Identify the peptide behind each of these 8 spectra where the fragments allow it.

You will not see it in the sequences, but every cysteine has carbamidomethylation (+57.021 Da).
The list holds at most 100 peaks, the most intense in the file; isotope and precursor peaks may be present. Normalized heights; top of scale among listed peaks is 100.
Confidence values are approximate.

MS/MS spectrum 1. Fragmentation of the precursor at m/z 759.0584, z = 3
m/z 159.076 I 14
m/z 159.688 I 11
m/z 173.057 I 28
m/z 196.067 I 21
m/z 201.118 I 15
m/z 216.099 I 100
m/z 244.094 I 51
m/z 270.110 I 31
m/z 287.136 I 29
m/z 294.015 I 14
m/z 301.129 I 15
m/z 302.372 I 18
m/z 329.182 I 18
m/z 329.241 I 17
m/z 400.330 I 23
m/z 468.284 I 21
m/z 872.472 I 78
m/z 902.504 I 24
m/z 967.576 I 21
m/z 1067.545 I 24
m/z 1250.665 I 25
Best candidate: GDAAASQLILYHYPELKEEK
Match probability: 60%
What each peak is:
mz,ion
872.472,y7
173.057,b2
244.094,b3
216.099,a3
159.076,AS internal
287.136,ASQ internal
301.129,YH internal
329.182,SQL internal
468.284,PELK internal

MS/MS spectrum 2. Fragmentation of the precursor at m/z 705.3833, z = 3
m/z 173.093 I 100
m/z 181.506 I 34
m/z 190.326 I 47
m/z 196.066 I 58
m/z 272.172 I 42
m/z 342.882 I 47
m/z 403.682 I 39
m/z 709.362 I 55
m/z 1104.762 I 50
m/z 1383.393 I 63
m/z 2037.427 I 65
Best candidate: TAVIQGIHTDHDTLQLVPR
Match probability: 60%
What each peak is:
mz,ion
272.172,y2
173.093,b2

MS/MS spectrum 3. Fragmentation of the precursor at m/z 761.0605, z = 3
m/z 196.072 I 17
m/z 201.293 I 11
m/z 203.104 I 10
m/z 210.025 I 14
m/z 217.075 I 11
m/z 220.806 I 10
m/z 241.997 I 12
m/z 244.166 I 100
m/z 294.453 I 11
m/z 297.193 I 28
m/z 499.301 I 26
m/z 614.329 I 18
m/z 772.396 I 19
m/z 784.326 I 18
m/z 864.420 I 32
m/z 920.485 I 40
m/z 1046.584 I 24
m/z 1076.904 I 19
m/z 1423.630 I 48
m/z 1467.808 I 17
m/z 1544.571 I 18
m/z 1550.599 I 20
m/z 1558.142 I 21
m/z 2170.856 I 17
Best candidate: RQTLDASLTSTPPAEKPEDPK
Match probability: 60%
What each peak is:
mz,ion
244.166,y2
499.301,b4
614.329,b5
772.396,b7

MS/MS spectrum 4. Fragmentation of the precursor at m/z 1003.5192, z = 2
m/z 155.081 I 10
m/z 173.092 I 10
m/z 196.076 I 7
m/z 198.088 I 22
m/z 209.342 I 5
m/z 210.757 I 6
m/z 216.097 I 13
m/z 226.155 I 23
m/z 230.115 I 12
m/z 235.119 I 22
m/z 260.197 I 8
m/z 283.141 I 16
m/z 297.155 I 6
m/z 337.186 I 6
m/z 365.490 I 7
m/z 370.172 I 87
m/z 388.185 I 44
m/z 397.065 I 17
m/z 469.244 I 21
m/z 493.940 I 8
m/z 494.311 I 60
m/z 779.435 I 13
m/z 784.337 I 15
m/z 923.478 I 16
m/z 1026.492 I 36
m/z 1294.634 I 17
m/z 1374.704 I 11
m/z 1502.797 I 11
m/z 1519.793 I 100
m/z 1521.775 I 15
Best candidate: ATQSVPKEEISNNNPHLK
Match probability: 90%
Taxon: Mus musculus
What each peak is:
mz,ion
260.197,y2
494.311,y4
923.478,y8
1294.634,y11
1519.793,y13
173.092,b2
388.185,b4
155.081,b2-H2O
283.141,b3-H2O
370.172,b4-H2O
469.244,b5-H2O
198.088,QS-H2O internal
216.097,QS internal
226.155,PK internal
230.115,TQ internal
235.119,PH internal

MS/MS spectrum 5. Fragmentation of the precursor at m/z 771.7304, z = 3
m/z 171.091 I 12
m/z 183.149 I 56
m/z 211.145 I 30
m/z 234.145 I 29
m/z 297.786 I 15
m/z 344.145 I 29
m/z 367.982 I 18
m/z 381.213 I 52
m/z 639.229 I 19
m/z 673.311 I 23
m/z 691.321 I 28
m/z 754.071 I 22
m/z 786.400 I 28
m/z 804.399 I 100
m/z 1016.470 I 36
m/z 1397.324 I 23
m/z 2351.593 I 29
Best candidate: PGGVHQDLPLGLLDDIYEFSK
Match probability: 90%
What each peak is:
mz,ion
234.145,y2
381.213,y3
673.311,y5
786.400,y6
1016.470,y8
691.321,b7
804.399,b8
183.149,LP-CO internal
211.145,LP internal
344.145,LDD internal

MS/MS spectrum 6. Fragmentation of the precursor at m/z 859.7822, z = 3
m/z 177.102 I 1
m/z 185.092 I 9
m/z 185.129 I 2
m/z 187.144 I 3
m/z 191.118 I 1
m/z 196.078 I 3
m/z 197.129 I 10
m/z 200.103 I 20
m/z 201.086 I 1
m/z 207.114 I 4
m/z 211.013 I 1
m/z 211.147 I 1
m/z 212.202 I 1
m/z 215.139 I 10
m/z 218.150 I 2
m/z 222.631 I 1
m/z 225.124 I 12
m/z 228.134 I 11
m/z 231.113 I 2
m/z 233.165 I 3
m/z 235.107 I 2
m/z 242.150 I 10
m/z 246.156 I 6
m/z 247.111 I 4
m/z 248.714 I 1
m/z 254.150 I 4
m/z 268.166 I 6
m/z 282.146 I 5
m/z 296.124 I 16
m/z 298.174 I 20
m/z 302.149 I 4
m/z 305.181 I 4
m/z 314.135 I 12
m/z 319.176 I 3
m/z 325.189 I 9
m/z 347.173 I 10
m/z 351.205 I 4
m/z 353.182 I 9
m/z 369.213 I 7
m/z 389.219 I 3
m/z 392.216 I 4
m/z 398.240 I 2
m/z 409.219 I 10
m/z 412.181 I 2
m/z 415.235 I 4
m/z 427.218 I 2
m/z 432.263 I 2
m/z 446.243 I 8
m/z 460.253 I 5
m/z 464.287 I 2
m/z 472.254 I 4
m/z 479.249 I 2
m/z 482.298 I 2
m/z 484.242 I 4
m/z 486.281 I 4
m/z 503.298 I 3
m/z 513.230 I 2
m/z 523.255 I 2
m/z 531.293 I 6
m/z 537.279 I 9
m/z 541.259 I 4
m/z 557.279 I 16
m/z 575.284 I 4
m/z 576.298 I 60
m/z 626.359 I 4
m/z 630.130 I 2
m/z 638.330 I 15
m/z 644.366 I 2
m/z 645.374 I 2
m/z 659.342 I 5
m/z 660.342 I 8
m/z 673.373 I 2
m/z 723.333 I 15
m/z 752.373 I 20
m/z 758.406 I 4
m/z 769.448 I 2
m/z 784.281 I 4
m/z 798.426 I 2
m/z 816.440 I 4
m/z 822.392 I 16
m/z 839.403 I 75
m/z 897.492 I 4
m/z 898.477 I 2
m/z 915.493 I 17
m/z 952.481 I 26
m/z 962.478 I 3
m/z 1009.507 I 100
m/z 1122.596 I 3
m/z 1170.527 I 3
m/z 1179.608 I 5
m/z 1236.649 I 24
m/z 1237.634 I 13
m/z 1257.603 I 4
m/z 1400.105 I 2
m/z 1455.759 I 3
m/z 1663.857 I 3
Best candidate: ELGAFGLQVPSELGGLGLSNTQYAR
Match probability: 99%
Taxon: Mus musculus
What each peak is:
mz,ion
246.156,y2
409.219,y3
537.279,y4
638.330,y5
752.373,y6
839.403,y7
952.481,y8
1009.507,y9
1122.596,y10
1179.608,y11
1236.649,y12
575.284,b6
816.440,b8
915.493,b9
1455.759,b15
822.392,y7-NH3
225.124,b2-H2O
282.146,b3-H2O
353.182,b4-H2O
557.279,b6-H2O
798.426,b8-H2O
897.492,b9-H2O
898.477,b9-NH3
215.139,a2
185.092,PS internal
197.129,VP internal
207.114,YA-CO internal
228.134,QV internal
235.107,YA internal
242.150,LQ internal
296.124,PSE-H2O internal
314.135,PSE internal
325.189,QVP internal
389.219,LGAF internal
398.240,GLQV internal
427.218,PSEL internal
446.243,FGLQ internal
484.242,PSELG internal

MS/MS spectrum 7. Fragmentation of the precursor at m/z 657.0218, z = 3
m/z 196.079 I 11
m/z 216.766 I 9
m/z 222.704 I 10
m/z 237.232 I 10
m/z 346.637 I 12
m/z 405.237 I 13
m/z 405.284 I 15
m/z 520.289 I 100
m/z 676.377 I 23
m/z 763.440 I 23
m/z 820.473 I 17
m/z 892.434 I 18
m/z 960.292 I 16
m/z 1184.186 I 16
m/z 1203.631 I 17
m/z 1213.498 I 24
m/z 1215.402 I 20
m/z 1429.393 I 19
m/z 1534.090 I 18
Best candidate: HIAIISGAGVSAESGVPTFR
Match probability: 60%
What each peak is:
mz,ion
520.289,y4
676.377,y6
763.440,b8
820.473,b9

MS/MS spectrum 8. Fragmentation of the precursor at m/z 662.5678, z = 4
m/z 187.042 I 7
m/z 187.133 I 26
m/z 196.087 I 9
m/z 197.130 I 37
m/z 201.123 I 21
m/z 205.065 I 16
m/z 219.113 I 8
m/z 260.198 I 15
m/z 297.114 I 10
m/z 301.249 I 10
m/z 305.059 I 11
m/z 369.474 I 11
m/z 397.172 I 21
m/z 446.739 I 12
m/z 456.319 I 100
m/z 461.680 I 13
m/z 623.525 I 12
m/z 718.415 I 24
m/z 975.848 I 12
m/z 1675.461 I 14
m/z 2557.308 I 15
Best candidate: TVGM[Oxidation]VAGDEESYEVFADLFDPVIK
Match probability: 60%
What each peak is:
mz,ion
260.198,y2
456.319,y4
718.415,y6
201.123,b2

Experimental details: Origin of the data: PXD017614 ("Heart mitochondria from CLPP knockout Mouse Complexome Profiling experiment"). Biological source: Mus musculus. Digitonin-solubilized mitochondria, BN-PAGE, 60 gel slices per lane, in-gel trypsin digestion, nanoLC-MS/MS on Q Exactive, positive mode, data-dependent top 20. Digestion protease: trypsin. The instrument used was Q Exactive. Processing: isotope clusters collapsed and converted to charge 1; other peaks left as measured.